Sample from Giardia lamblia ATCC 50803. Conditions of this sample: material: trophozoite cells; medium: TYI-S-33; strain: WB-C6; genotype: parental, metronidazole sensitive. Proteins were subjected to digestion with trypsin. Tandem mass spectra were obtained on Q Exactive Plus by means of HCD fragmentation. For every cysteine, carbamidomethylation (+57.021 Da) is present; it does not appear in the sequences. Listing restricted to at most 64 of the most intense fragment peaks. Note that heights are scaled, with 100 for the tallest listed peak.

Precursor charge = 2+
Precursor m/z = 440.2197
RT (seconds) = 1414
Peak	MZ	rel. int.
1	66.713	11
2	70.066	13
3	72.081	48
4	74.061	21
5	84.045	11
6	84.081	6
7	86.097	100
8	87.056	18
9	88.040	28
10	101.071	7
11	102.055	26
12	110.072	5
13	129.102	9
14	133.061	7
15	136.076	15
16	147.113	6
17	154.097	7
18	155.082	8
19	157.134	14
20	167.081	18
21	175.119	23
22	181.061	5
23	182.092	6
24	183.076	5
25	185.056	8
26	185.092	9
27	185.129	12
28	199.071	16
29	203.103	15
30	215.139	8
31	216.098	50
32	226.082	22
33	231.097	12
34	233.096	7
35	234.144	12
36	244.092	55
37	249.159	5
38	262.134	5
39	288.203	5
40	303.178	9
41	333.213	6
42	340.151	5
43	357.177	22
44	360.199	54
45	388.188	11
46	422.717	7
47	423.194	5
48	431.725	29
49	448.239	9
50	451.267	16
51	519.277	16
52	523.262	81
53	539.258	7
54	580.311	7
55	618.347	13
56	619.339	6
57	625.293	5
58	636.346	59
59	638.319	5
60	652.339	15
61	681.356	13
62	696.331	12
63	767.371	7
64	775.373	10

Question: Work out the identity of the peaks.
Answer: Imm-E-H2O 84.05, Imm-L/I 86.10, a1 87.06, Imm-E 102.06, Imm-Y 136.08, y1 175.12, a2 216.10, b2-H2O 226.08, b2 244.09, y5++ 262.13, y3 303.18, b3-NH3 340.15, b3 357.18, y4 360.20, y5 523.26, y6 636.35

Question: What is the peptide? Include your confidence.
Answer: NELYGGAR [confident, 98%]

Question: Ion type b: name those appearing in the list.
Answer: b2 and b3.

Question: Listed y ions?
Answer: y1, y3, y4, y5 and y6.